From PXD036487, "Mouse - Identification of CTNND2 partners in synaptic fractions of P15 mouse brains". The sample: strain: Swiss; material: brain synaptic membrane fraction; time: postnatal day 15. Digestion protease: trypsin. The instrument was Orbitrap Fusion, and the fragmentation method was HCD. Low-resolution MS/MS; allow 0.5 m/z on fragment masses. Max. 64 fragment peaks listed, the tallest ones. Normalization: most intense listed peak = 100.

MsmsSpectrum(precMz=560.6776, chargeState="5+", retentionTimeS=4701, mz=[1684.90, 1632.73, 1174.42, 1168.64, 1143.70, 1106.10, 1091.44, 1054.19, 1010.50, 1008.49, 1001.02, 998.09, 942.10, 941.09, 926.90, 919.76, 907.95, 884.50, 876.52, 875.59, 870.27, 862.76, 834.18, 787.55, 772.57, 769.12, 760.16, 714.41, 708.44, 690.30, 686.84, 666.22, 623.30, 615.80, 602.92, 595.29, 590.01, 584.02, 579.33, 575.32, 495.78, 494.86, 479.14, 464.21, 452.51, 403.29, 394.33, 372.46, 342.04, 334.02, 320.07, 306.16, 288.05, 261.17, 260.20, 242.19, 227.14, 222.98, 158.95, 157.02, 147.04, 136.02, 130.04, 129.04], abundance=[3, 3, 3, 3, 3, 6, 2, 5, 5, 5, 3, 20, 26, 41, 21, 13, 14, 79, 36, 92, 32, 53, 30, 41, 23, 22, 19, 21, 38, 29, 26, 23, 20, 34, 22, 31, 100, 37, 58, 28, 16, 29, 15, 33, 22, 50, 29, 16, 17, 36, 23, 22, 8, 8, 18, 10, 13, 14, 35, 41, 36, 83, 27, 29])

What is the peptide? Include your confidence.
1) YSIDRHTDLDRFFTINPEDGFIK - very strong, 99%

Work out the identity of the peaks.
129.04: y1-H2O | 136.02: imm(Y) | 147.04: y1 | 222.98: a2 | 242.19: y2-H2O | 260.20: y2 | 403.29: y7++ | 464.21: y4 | 479.14: b4 | 494.86: b8++ | 579.33: y5 | 590.01: b14+++ | 686.84: b11++ | 690.30: y6-H2O | 708.44: y6 | 714.41: y12++ | 760.16: b12++ | 772.57: b6 | 834.18: b13++ | 875.59: b14-H2O++ | 884.50: b14++ | 941.09: b15++ | 998.09: b16++ | 1168.64: b19++

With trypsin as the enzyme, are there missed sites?
No cut occurred after R5 and R11, so the count is 2.

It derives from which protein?
Cadherin-11 (Cdh11, P55288), residues 419 to 441.

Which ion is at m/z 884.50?
Ion b14++ is the peak at m/z 884.50: the first 14 residues (YSIDRHTDLDRFFT), charge 2+.